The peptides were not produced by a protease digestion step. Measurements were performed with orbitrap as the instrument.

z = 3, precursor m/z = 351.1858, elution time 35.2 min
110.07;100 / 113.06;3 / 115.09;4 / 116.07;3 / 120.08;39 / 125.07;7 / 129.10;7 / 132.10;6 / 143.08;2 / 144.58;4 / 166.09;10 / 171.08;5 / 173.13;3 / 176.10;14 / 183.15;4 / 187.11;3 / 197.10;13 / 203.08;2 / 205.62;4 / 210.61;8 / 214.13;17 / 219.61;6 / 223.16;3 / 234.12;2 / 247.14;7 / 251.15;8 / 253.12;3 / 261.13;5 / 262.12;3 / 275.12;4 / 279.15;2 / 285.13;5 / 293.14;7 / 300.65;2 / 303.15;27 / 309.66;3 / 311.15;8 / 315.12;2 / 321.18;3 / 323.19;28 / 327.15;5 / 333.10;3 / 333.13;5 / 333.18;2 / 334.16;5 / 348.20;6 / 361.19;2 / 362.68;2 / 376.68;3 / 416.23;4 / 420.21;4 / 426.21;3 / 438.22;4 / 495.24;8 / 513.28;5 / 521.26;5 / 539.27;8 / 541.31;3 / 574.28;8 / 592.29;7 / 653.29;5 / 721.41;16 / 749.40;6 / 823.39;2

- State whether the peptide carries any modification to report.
  Negative.

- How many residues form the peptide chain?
  Residue count: 9.

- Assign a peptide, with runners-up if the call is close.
  GRHSTPLHF
Conf.: almost certain

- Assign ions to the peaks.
  y1	166.09
y2	303.15
y3	416.23
y4	513.28
b2	214.13
b3^2	176.10
b4	438.22
b4^2	219.61
b5	539.27
b7	749.40
y2-18	285.13
b2-17	197.10
b3-18	333.18
b3-17	334.16
b4-18	420.21
b4-18^2	210.61
b5-18	521.26
b5-18^2	261.13
b6-18^2	309.66
a3	323.19
a7	721.41
internal LH-28	223.16
internal LH	251.15
internal PLH	348.20
immonium H	110.07
immonium F	120.08

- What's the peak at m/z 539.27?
  The ion observed at m/z 539.27 is b5. It represents the first 5 residues (GRHST), charge 1+.

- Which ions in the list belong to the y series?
  y1, y2, y3 and y4.